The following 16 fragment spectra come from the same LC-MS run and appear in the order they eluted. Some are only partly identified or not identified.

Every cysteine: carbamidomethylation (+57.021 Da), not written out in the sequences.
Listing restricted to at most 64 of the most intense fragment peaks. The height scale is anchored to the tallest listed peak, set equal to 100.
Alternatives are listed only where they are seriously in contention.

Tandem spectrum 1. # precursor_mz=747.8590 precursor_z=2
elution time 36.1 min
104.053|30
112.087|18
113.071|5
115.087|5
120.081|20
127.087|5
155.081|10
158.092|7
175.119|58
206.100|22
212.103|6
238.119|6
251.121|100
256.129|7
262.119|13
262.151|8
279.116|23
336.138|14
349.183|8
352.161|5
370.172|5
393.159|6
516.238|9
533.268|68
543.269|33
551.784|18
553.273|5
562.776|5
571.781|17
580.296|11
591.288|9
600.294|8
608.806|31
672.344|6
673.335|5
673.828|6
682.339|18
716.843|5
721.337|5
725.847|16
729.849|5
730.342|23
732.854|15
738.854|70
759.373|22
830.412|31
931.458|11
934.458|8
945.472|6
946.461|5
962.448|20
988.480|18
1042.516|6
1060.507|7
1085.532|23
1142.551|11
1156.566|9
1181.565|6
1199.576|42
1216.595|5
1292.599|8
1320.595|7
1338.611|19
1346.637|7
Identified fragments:
175.119: y1 +R
262.151: y2 +S
349.183: y3 +S
533.268: y5 +PS
551.784: y11^2
580.296: y12^2 +G
1216.595: y13 +G
608.806: y13^2
682.339: y14^2 +F
279.116: b2 +MF
336.138: b3 +G
393.159: b4 +G
962.448: b10
1320.595: b14
158.092: y1-NH3
516.238: y5-NH3
672.344: y6-NH3
759.373: y7-NH3
830.412: y8-NH3
931.458: y9-NH3
988.480: y10-NH3
1085.532: y11-NH3
543.269: y11-NH3^2
1142.551: y12-NH3
571.781: y12-NH3^2
1199.576: y13-NH3
600.294: y13-NH3^2
1346.637: y14-NH3
673.335: y14-H2O^2
673.828: y14-NH3^2
251.121: a2
934.458: a10
1292.599: a14
738.854: parent-H2O^2
127.087: internal GP-CO
155.081: internal GP
212.103: internal GGP
238.119: internal PGT-H2O
256.129: internal PGT
262.119: internal FGG
104.053: imm(M)
112.087: imm(R-NH3)
120.081: imm(F)
Proposed peptides:
* MFGGPGTASRPSSSR (99%)
Elemental formula: C61H99N21O21S
Cleavages seen: 8 of 14
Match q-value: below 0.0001
Species: Homo sapiens

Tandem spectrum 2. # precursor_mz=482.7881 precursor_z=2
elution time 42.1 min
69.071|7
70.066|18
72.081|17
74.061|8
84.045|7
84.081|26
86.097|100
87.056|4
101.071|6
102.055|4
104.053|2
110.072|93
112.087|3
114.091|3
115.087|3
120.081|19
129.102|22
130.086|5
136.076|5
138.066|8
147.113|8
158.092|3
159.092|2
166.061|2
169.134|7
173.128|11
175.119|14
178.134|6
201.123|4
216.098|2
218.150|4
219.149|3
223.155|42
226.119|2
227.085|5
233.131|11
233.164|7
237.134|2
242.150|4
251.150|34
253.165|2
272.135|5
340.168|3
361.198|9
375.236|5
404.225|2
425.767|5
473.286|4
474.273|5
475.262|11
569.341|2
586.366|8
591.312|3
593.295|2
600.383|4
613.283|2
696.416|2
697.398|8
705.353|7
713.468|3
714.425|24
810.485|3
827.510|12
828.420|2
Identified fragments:
175.119: y1 +R
473.286: y4 +GLQ
586.366: y5 +L
714.425: y6 +Q
827.510: y7 +L
251.150: b2 +HL
158.092: y1-NH3
569.341: y5-NH3
697.398: y6-NH3
810.485: y7-NH3
361.198: b3-H2O
475.262: b4-NH3
223.155: a2
474.273: parent-NH3^2
242.150: internal LQ
84.045: imm(Q-NH3)
86.097: imm(L/I)
101.071: imm(Q)
110.072: imm(H)
112.087: imm(R-NH3)
Proposed peptides:
* HLQLGLQR (65%)
* HLLQGLQR (10%)
* anything else (25%)

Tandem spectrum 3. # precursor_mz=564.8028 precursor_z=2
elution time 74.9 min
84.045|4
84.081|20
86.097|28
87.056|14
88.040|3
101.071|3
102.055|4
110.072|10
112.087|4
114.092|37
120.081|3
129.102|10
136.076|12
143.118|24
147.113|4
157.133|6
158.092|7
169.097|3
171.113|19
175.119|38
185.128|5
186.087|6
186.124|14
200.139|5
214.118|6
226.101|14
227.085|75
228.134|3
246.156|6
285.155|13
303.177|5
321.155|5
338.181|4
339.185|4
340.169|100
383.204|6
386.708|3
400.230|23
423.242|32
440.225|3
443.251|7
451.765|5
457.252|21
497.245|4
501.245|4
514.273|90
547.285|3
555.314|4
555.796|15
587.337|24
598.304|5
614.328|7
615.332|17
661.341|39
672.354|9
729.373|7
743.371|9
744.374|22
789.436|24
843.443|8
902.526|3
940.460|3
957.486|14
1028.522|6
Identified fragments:
175.119: y1 +R
303.177: y3 +AG
400.230: y4 +P
457.252: y5 +G
672.354: b5
729.373: b6 +G
158.092: y1-NH3
383.204: y4-NH3
440.225: y5-NH3
555.796: parent-H2O^2
84.045: imm(Q-NH3)
86.097: imm(L/I)
101.071: imm(Q)
112.087: imm(R-NH3)
Proposed peptides:
* LWQLMGPAGR (90%)
Elemental formula: C51H81N15O12S
Cleavages seen: 4 of 9
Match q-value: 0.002
Species: Homo sapiens
Apparently also in the isolation window: VANVELYYR/2 at m/z 563.80, with b2 171.113, b3 285.155, y2 338.181, y3 501.245, y4 614.328, y5 743.371

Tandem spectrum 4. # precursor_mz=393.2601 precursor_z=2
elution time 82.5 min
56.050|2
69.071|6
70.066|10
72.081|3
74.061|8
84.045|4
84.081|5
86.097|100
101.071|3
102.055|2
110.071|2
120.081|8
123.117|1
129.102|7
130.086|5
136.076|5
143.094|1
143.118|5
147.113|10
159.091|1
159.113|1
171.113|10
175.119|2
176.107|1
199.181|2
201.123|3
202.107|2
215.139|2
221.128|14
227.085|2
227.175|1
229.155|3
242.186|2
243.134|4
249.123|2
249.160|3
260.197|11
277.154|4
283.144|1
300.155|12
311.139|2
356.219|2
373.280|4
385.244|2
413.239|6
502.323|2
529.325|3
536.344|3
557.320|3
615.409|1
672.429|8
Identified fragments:
147.113: y1 +K
260.197: y2 +I
373.280: y3 +I
502.323: y4 +E
615.409: y5 +I
672.429: y6 +G
171.113: b2 +IG
413.239: b4 +IE
129.102: y1-H2O
130.086: y1-NH3
242.186: y2-H2O
143.118: a2
385.244: a4
199.181: internal II-CO
215.139: internal IE-CO
227.175: internal II
243.134: internal IE
300.155: internal GIE
356.219: internal IEI
84.045: imm(E-H2O)
84.081: imm(K-NH3)
86.097: imm(L/I)
102.055: imm(E)
Proposed peptides:
* IGIEIIK (99%)
Elemental formula: C37H68N8O10
Cleavages seen: 6 of 6
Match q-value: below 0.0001

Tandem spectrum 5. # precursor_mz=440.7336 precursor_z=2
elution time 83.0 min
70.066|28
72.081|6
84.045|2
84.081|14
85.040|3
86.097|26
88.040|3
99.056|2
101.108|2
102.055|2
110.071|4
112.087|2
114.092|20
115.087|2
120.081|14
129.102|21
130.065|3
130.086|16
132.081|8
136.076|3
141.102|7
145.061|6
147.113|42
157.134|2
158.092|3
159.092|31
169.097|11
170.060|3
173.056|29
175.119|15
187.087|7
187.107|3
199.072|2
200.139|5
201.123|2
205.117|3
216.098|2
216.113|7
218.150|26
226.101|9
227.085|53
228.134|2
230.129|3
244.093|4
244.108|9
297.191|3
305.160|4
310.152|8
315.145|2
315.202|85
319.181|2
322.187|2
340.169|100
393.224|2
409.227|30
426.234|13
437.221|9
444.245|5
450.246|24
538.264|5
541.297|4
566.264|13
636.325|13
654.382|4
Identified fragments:
147.113: y1 +K
218.150: y2 +A
201.123: b2 +LS
129.102: y1-H2O
130.086: y1-NH3
200.139: y2-H2O
70.066: imm(P)
84.081: imm(K-NH3)
86.097: imm(L/I)
101.108: imm(K)
120.081: imm(F)
Proposed peptides:
* LSFSPMAK (80%)
* anything else (20%)
Apparently also in the isolation window: DGAWGAFR/2 at m/z 440.21, with b2 173.056, y1 175.119, b3 244.093, y2 322.187, y3 393.224, y4 450.246, y5 636.325

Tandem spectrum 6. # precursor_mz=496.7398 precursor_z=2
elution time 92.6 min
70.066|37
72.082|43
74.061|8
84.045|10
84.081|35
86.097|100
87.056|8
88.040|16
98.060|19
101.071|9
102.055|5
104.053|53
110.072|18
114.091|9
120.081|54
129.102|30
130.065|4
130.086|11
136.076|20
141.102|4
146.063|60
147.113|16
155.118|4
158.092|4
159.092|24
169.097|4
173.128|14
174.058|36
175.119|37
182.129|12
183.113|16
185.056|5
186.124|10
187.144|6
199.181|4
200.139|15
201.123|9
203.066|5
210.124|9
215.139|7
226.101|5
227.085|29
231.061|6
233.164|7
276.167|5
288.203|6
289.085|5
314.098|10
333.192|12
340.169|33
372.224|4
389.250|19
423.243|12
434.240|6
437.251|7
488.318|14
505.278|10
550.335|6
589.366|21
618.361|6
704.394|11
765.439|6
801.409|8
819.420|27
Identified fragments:
175.119: y1 +R
288.203: y2 +L
488.318: y4 +SL
704.394: y6 +ES
819.420: y7 +D
174.058: b1 +[Acetyl]-M
289.085: b2 +D
158.092: y1-NH3
801.409: y7-H2O
146.063: a1
84.045: imm(E-H2O)
86.097: imm(L/I)
88.040: imm(D)
102.055: imm(E)
104.053: imm(M)
Proposed peptides:
* [Acetyl]-MDESSLLR (99%)
Elemental formula: C40H69N11O16S
Cleavages seen: 5 of 7
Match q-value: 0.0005
Species: Homo sapiens

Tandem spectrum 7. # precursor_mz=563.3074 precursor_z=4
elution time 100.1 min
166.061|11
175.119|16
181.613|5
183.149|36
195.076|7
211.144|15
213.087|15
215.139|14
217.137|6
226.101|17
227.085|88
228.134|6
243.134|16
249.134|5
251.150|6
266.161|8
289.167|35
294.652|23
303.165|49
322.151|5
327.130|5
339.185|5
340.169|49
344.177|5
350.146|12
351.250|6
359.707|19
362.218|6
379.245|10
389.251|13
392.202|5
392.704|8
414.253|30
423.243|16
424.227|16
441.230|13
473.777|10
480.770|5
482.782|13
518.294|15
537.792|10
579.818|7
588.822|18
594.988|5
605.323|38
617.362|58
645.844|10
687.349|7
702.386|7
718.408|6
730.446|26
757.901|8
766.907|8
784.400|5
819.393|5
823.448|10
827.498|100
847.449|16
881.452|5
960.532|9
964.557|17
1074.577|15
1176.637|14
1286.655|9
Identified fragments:
175.119: y1 +R
605.323: y4 +WFP
303.165: y4^2
718.408: y11^2
213.087: b2 +DP
823.448: b14^2
294.652: y4-NH3^2
847.449: y13-H2O^2
195.076: b2-H2O
Proposed peptides:
* DPIVNFELPIHLEKWFPR (60%)
* anything else (40%)

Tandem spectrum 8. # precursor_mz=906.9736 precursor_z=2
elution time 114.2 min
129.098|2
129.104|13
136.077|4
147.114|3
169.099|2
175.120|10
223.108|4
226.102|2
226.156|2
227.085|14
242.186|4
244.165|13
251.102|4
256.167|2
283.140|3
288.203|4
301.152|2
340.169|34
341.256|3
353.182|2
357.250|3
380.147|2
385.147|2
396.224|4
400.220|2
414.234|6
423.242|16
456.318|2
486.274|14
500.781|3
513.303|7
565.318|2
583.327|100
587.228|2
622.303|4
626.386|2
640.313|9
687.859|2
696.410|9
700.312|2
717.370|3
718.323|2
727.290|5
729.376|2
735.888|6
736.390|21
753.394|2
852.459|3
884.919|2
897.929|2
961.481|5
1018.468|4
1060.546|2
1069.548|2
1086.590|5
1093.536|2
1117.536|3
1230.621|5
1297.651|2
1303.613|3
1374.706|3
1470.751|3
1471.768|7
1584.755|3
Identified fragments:
175.120: y1 +R
1060.546: y9
1117.536: y10 +G
1230.621: y11 +L
486.274: b4
583.327: b5 +P
696.410: b6 +L
565.318: b5-H2O
736.390: b7-NH3
Proposed peptides:
* DKKNPLGNCGDINLVR (75%)
* anything else (25%)

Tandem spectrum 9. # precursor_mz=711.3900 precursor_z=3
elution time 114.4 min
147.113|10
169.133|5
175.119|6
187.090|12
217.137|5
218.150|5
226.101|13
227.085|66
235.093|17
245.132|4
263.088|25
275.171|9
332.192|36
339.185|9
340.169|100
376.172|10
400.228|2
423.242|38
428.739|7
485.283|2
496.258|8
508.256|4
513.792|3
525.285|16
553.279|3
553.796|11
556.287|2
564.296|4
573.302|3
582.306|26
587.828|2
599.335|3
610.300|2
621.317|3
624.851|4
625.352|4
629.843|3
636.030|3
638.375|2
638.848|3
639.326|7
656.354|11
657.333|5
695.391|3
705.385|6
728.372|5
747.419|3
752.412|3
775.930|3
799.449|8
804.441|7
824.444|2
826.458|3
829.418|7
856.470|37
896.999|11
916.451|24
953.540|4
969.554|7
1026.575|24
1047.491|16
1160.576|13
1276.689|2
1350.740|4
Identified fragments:
147.113: y1 +K
856.470: y7
428.739: y7^2
1026.575: y9 +LG
513.792: y9^2
775.930: y13^2
896.999: y15^2 +EL
553.796: b9^2
1276.689: b11 +LG
638.848: b11^2
226.101: b4-H2O^2
629.843: b11-H2O^2
824.444: b14-NH3^2
705.385: parent-H2O^3
Proposed peptides:
* TTHELKWPILGQLFFSSK (80%)
* anything else (20%)
Apparently also in the isolation window: MMLMSTATAFYR/2 at m/z 711.83, with y1 175.119, b2 263.088, b3 376.172, y4 556.287, y5 657.333, y6 728.372, y7 829.418, y8 916.451, y9 1047.491, y10 1160.576

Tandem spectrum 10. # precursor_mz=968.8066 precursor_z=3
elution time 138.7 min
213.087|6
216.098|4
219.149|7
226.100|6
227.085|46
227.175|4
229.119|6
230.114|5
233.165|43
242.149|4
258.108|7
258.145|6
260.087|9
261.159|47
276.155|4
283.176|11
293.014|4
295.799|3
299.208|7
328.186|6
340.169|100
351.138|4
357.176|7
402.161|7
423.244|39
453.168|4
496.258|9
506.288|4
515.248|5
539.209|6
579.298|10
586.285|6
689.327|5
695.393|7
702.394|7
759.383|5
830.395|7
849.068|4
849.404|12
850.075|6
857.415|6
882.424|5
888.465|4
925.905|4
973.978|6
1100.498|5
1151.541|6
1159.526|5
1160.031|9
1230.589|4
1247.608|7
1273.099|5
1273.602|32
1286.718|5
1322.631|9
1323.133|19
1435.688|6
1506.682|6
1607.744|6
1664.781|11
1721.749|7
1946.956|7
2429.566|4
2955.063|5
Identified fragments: none
Proposed peptides: no confident match

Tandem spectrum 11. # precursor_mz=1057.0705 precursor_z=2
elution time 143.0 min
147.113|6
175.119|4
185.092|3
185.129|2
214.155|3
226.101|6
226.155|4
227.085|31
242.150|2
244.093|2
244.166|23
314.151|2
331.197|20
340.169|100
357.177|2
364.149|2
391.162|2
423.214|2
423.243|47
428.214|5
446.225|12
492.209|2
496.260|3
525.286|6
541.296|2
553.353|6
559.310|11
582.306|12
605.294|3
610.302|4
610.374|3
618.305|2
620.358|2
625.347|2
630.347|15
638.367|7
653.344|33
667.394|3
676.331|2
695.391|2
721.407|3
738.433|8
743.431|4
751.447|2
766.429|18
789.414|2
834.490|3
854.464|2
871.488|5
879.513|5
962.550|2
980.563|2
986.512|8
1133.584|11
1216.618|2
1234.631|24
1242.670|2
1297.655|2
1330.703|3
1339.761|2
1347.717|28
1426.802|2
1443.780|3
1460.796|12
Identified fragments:
175.119: y1 +R
582.306: y5
653.344: y6 +A
766.429: y7 +I
879.513: y8 +L
980.563: y9 +T
1133.584: b10
1234.631: b11 +T
1347.717: b12 +L
1460.796: b13 +I
962.550: y9-H2O
1216.618: b11-H2O
1330.703: b12-NH3
1443.780: b13-NH3
Proposed peptides:
* RSTIFPNM[Oxidation]IGTLIAVHNGR (45%)
* RSTIFPNM[Oxidation]IGLTIAVHNGR (30%)
* anything else (25%)

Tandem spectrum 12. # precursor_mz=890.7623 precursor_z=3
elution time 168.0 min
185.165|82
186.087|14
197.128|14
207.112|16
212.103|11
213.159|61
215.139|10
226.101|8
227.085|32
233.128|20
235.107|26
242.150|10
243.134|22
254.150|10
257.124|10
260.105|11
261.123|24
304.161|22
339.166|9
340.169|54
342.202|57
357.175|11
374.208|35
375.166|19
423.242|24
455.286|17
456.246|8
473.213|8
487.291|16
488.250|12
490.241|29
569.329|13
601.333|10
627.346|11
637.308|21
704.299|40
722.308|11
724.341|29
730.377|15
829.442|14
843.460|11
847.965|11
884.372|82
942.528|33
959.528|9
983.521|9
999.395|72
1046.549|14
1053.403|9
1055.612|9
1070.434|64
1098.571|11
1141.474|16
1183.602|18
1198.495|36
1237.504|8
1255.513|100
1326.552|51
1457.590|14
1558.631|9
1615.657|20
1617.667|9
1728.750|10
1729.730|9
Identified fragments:
304.161: y2 +ER
490.241: y3 +W
637.308: y4 +F
724.341: y5 +S
884.372: y6 +C
999.395: y7 +D
1070.434: y8 +A
1141.474: y9 +A
1198.495: y10 +G
1255.513: y11 +G
1326.552: y12 +A
1457.590: y13 +M
1558.631: y14 +T
1615.657: y15 +G
1728.750: y16 +L
213.159: b2 +VI
342.202: b3 +E
455.286: b4 +I
569.329: b5 +N
829.442: b7 +PY
942.528: b8 +L
1055.612: b9 +L
473.213: y3-NH3
1053.403: y8-NH3
1237.504: y11-H2O
185.165: a2
186.087: internal AGG
207.112: internal SF-CO
212.103: internal NP
215.139: internal IE-CO
233.128: internal PY-CO
235.107: internal SF
243.134: internal IE
257.124: internal AGGA
260.105: internal MAG
261.123: internal PY
339.166: internal EIN-H2O
357.175: internal EIN
374.208: internal PYL
375.166: internal NPY
487.291: internal PYLL
488.250: internal INPY
Proposed peptides:
* VIEINPYLLGTMAGGAADCSFWER (99%)
Elemental formula: C119H180N30O36S2
Cleavages seen: 20 of 23
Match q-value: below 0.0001
Species: Homo sapiens

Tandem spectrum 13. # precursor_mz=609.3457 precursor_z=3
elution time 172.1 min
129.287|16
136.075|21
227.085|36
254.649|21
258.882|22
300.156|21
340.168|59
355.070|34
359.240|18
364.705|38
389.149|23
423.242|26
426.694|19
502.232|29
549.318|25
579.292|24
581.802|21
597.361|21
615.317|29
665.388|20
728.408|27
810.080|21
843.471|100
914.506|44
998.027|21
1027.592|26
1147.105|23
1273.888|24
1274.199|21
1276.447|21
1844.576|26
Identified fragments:
359.240: y3 +LAR
843.471: y8
914.506: y9 +A
1027.592: y10 +I
389.149: b4
502.232: b5 +I
615.317: b6 +I
728.408: b7 +L
597.361: y12-H2O^2
300.156: internal DAI
Proposed peptides:
* MADAIILAIAGGQELLAR (90%)
Elemental formula: C80H140N22O24S
Cleavages seen: 8 of 17
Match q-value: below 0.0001
Species: Homo sapiens

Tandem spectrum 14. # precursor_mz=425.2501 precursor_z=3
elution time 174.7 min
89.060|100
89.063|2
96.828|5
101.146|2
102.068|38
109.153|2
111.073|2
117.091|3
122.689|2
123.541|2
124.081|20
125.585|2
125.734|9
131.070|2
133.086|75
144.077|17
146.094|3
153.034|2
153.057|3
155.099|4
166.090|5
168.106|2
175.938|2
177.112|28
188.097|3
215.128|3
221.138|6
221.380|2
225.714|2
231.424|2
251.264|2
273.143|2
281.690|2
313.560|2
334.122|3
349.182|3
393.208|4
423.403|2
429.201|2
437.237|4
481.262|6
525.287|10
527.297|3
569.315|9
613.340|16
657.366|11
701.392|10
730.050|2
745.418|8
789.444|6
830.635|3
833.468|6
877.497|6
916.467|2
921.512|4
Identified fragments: none
Proposed peptides: unidentified

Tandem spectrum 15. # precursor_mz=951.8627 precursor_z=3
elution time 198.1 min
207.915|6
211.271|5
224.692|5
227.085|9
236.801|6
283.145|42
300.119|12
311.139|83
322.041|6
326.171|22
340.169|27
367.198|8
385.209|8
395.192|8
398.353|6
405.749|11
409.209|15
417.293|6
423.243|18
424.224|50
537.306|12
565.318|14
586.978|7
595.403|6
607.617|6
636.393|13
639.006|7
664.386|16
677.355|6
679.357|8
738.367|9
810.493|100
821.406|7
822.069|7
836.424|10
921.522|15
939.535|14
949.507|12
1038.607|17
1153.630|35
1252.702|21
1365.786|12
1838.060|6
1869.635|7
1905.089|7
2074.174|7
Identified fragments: none
Proposed peptides: no reliable match

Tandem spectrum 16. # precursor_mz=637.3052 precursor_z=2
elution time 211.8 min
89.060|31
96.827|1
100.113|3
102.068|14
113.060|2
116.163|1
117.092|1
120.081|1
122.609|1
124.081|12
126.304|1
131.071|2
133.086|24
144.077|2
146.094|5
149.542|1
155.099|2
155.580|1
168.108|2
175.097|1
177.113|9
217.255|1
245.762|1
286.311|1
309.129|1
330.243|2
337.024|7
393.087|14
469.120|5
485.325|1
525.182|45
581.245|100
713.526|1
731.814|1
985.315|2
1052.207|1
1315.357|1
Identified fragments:
581.245: y4
Proposed peptides:
* NTYKSVQMM[Oxidation]R (30%)
* NTYKSVQM[Oxidation]MR (25%)
* anything else (45%)

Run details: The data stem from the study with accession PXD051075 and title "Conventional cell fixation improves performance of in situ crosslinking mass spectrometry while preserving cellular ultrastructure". Species in the dataset: Escherichia coli and Homo sapiens. Live, formaldehyde-fixed or fixed+permeabilized A549 cells labeled with 1 mM NHS ester for 30 min, Tris-quenched, formaldehyde reversed by boiling, SP3 cleanup, trypsin digest, C18 ZipTip; nanoLC C18 50 cm, Orbitrap Eclipse DDA stepped HCD. Sample conditions: strain: A549; material: cells; treatment: 4% formaldehyde fixation + 0.1% Triton X-100 permeabilization; dose: 1 mM labeling reagent; time: 30 min labeling; medium: Ham's F-12K with 10% FBS. The protease used was trypsin. Acquired on Orbitrap Eclipse with HCD.